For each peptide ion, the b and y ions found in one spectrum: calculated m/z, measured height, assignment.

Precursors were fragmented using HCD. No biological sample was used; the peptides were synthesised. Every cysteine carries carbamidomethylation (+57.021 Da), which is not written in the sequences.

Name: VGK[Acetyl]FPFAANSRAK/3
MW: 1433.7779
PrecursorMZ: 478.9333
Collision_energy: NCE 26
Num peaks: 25
147.113 3 y1
157.097 8 b2
286.166 2 b5++
288.167 1 y5++
323.685 7 y6++
327.203 26 b3
359.204 5 y7++
359.700 4 b6++
395.218 2 b7++
432.738 4 y8++
461.283 5 y4
474.271 12 b4
481.264 63 y9++
554.799 71 y10++
571.324 9 b5
575.326 16 y5
639.851 27 y11++
646.363 22 y6
668.362 100 y12++
717.400 21 y7
718.392 14 b6
789.429 6 b7
864.469 7 y8
961.521 28 y9
1108.590 4 y10

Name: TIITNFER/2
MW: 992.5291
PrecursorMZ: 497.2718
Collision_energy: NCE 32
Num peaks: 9
175.119 7 y1
215.139 25 b2
304.162 1 y2
328.223 1 b3
451.230 3 y3
565.273 12 y4
666.321 47 y5
779.405 100 y6
892.489 2 y7

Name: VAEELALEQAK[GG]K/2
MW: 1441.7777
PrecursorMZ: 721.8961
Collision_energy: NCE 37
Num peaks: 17
147.113 13 y1
171.113 78 b2
300.155 36 b3
389.251 74 y2
429.198 25 b4
460.288 47 y3
542.282 7 b5
572.322 5 y9++
588.346 29 y4
613.319 8 b6
717.389 59 y5
726.403 3 b7
830.473 70 y6
901.510 100 y7
1014.594 36 y8
1143.637 21 y9
1272.679 9 y10

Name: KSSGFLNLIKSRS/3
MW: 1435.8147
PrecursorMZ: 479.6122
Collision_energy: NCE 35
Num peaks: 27
106.050 2 y1
216.134 5 b2
239.143 5 y4++
262.151 6 y2
295.685 8 y5++
310.674 1 b6++
349.183 41 y3
352.227 5 y6++
360.188 2 b4
367.695 2 b7++
409.248 11 y7++
465.790 13 y8++
477.278 100 y4
507.256 18 b5
539.324 6 y9++
567.835 18 y10++
590.362 61 y5
611.351 33 y11++
620.340 12 b6
654.867 52 y12++
703.446 25 y6
734.383 17 b7
817.489 31 y7
847.467 7 b8
930.573 13 y8
1077.641 1 y9
1134.663 1 y10

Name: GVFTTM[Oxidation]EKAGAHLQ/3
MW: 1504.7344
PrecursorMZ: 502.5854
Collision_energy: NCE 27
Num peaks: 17
147.076 11 y1
157.097 34 b2
260.160 14 y2
304.166 4 b3
397.219 4 y3
405.213 1 b4
468.257 1 y4
500.748 8 y9++
525.278 6 y5
551.271 42 y10++
596.315 7 y6
601.795 54 y11++
675.330 100 y12++
724.410 3 y7
853.453 3 y8
1000.488 2 y9
1101.536 1 y10